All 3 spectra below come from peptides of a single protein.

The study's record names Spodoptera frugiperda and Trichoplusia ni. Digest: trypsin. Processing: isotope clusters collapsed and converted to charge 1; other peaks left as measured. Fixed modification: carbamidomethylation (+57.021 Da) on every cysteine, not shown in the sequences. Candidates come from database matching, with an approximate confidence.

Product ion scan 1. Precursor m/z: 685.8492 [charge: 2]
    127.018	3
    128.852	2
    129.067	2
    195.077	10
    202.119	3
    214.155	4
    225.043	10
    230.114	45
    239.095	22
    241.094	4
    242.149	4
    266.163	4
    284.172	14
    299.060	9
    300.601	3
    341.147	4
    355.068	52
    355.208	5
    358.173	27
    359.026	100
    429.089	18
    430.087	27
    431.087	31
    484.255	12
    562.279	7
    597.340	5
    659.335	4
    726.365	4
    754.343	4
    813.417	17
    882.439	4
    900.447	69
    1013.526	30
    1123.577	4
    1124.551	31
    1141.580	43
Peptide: TQQLSSEIEAHK
Conf.: high, 99%
Fragment annotation:
| m/z | ion |
|---|---|
| 202.119 | a_2 |
| 214.155 | internal QL-CO |
| 230.114 | b_2 |
| 242.149 | internal QL |
| 266.163 | y_2-H2O |
| 284.172 | y_2 |
| 341.147 | b_3-NH3 |
| 355.208 | y_3 |
| 358.173 | b_3 |
| 484.255 | y_4 |
| 597.340 | y_5 |
| 726.365 | y_6 |
| 813.417 | y_7 |
| 882.439 | y_8-H2O |
| 900.447 | y_8 |
| 1013.526 | y_9 |
| 1123.577 | y_10-H2O |
| 1124.551 | y_10-NH3 |
| 1141.580 | y_10 |

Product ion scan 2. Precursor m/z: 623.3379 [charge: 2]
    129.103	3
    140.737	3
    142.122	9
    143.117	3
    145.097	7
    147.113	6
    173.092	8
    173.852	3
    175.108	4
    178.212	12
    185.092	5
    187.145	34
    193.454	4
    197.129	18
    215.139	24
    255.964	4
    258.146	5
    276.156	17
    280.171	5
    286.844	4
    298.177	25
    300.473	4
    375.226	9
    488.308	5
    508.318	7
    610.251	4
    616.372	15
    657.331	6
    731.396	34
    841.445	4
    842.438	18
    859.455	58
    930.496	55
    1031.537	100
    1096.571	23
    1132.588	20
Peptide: LTTAQDQLVEK
Conf.: high, 99%
Fragment annotation:
| m/z | ion |
|---|---|
| 129.103 | y_1-H2O |
| 145.097 | internal TA-CO |
| 147.113 | y_1 |
| 173.092 | internal TA |
| 187.145 | a_2 |
| 197.129 | b_2-H2O |
| 215.139 | b_2 |
| 258.146 | y_2-H2O |
| 276.156 | y_2 |
| 298.177 | b_3-H2O |
| 375.226 | y_3 |
| 488.308 | y_4 |
| 616.372 | y_5 |
| 731.396 | y_6 |
| 841.445 | y_7-H2O |
| 842.438 | y_7-NH3 |
| 859.455 | y_7 |
| 930.496 | y_8 |
| 1031.537 | y_9 |
| 1132.588 | y_10 |

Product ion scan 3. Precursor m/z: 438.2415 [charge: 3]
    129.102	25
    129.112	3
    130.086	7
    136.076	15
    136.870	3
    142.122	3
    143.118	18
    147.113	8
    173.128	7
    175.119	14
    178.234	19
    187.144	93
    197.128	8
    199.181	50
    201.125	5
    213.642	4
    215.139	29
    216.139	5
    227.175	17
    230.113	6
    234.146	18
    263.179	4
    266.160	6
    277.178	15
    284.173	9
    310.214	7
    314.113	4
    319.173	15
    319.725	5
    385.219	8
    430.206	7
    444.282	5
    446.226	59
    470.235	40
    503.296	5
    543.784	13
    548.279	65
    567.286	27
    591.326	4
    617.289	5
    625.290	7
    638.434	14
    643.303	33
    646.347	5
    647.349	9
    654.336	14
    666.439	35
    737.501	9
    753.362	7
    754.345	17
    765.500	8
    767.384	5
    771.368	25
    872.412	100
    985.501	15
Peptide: ILTLTQEETHK
Conf.: high, 99%
Fragment annotation:
| m/z | ion |
|---|---|
| 129.102 | y_1-H2O |
| 130.086 | y_1-NH3 |
| 147.113 | y_1 |
| 199.181 | a_2 |
| 227.175 | b_2 |
| 266.160 | y_2-H2O |
| 284.173 | y_2 |
| 310.214 | b_3-H2O |
| 385.219 | y_3 |
| 543.784 | y_9^2 |
| 625.290 | y_5-H2O |
| 643.303 | y_5 |
| 753.362 | y_6-H2O |
| 754.345 | y_6-NH3 |
| 771.368 | y_6 |
| 872.412 | y_7 |
| 985.501 | y_8 |

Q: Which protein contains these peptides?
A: GRIP and coiled-coil domain-containing protein 2-like isoform X1 (LOC113492738, A0A7E5VCZ7, Trichoplusia ni).

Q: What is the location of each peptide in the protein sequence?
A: TQQLSSEIEAHK (870-881), LTTAQDQLVEK (1105-1115), ILTLTQEETHK (1385-1395).

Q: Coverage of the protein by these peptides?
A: Coverage by residue: 34 of 1421 (2%).